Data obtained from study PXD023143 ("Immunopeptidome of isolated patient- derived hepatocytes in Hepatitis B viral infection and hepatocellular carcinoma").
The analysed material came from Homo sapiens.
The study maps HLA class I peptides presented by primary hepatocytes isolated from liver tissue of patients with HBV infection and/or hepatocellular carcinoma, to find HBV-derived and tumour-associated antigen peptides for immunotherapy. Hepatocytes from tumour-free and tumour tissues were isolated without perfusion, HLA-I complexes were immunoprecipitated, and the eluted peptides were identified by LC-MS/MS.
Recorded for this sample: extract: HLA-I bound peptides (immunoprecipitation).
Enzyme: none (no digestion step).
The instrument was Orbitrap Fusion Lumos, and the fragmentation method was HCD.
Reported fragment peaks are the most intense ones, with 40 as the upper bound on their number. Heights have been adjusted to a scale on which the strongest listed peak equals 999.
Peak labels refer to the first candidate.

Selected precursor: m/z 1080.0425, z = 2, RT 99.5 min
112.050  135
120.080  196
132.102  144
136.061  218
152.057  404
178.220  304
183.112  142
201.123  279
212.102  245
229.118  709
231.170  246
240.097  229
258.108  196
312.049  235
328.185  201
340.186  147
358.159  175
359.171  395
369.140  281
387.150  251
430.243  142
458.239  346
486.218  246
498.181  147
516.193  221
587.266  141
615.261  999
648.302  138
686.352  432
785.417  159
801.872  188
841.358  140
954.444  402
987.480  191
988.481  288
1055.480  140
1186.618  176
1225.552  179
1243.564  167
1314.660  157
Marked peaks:
120.080  Imm-F
132.102  y1+
201.123  a2+
229.118  b2+
231.170  y2+
328.185  internal-VVE
340.186  internal-PEL
358.159  b3+
359.171  internal-PNF
369.140  internal-EEQ-H2O
387.150  internal-EEQ
458.239  internal-PNFV
486.218  b4+
516.193  internal-EEQE
587.266  a5+
615.261  b5+
686.352  internal-PNFVVE
841.358  b7+
954.444  b8+
1055.480  b9+
1225.552  b11-H2O+
1243.564  b11+
First choice: VEEQEPELTSTPNFVVEVI (99%)
Intensity explained: 64%
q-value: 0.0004
Organism: Homo sapiens
Neutral mass: 2158.070 Da
Residues whose order the peaks leave open: V1-E2, P6-E7, S10-T11, P12-E17